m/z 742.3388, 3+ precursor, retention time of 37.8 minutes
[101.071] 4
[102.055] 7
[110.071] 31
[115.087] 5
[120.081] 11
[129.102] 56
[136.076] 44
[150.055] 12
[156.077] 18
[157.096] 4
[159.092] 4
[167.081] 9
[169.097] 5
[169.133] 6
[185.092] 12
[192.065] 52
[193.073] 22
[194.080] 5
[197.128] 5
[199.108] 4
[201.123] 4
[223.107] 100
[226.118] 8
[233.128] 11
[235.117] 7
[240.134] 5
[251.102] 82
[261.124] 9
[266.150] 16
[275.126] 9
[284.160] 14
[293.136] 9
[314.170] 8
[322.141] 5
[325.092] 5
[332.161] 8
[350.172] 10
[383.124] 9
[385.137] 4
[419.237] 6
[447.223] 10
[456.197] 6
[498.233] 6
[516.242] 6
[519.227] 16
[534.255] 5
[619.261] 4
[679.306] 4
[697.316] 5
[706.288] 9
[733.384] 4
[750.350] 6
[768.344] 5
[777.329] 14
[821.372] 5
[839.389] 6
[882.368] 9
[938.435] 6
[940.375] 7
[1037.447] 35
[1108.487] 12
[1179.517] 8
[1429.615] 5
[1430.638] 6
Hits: {"SYVPSVYSYAAPYASYYHH": "high, 98%"}
PTMs: none; Formula: C107H137N23O30; Error: +2.0 ppm; Explained intensity: 65%; Bonds covered: 14 of 18; Precursor neutral mass: 2223.995 Da; Order taken from the database: S1-Y2, V6-Y7, S8-Y9, P12-Y13
Ion assignments: H immonium at 110.071, Y immonium at 136.076, y1 at 156.077, int(PS-CO) at 157.096, int(PS-H2O) at 167.081, int(AP) at 169.097, int(VP-CO) at 169.133, int(PS) at 185.092, int(VP) at 197.128, a2 at 223.107, int(PY-CO) at 233.128, int(AAP) at 240.134, b2 at 251.102, int(PY) at 261.124, int(VPS-H2O) at 266.150, y2-H2O at 275.126, int(VPS) at 284.160, y2 at 293.136, int(SYA) at 322.141, b3-H2O at 332.161, b3 at 350.172, b4 at 447.223, y3 at 456.197, b5-H2O at 516.242, y8 2+ at 519.227, b5 at 534.255, y4 at 619.261, int(PSVYSY) at 697.316, y5 at 706.288, y6 at 777.329, y8 at 1037.447, y9 at 1108.487, y10 at 1179.517, y12 at 1429.615

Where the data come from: The analysed material came from Diaphorina citri. Sample preparation did not include digestion with a protease. Tandem mass spectra were obtained on Orbitrap Fusion Lumos.